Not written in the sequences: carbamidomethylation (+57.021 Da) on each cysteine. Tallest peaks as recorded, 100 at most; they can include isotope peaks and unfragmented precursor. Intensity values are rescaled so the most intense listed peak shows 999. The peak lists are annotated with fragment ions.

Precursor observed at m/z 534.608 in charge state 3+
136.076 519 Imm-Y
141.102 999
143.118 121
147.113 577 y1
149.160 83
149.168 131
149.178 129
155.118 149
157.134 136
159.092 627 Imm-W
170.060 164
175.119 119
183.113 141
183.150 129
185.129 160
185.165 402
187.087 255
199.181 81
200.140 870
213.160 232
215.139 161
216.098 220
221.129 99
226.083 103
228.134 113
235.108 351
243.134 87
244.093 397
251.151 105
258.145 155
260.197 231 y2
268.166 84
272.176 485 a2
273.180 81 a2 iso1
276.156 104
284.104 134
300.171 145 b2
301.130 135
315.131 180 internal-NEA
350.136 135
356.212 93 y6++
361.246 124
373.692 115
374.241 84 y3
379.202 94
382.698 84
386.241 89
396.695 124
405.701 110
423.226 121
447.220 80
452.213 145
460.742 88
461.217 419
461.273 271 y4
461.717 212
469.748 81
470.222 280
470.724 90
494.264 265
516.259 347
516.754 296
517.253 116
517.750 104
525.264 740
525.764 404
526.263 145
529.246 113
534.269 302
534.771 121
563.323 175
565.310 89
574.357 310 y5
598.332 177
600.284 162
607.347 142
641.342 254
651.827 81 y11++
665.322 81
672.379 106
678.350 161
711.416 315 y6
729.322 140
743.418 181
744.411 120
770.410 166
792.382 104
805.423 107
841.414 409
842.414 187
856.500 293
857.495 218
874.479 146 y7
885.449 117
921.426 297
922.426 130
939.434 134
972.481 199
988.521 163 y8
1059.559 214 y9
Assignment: LWNEANYHLSNLK
Confidence: firm, 99%
Modified residues: none; Chemical formula: C73H108N20O21; Theoretical neutral mass: 1600.7998 Da; Backbone bonds with an ion: 10 of 12; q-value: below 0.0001; From protein: Cyclically-permuted mutarotase family protein (HMPREF0397_0509, D5RBC4); Protein positions: 288-300; Species: Fusobacterium nucleatum; Order not shown by the fragments: L1-W2, N3-E4

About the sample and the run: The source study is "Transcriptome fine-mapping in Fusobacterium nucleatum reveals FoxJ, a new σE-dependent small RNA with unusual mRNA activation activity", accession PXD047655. Species: Fusobacterium nucleatum subsp. nucleatum ATCC 23726. The sample: strain: ATCC 23726; material: cells; genome: NZ_CP028109.1. The sample was digested using trypsin. Instrument: Orbitrap Fusion; fragmentation: HCD.